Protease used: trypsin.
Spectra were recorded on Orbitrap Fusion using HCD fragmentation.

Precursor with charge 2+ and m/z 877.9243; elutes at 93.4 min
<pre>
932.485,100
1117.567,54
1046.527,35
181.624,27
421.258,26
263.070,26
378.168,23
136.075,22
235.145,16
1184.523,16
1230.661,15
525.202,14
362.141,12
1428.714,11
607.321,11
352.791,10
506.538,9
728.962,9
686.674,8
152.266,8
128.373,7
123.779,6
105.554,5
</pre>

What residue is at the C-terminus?
Arginine, R.

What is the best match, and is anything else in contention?
#1 YVDM[Oxidation]IANPEVADVFR, probability 99%

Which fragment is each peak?
136.075: Imm-Y; 235.145: a2; 263.070: int DM[Oxidation]; 362.141: int VDM[Oxidation]; 378.168: b3; 421.258: y3; 525.202: b4; 607.321: y5; 932.485: y8; 1046.527: y9; 1117.567: y10; 1230.661: y11; 1428.714: y13-64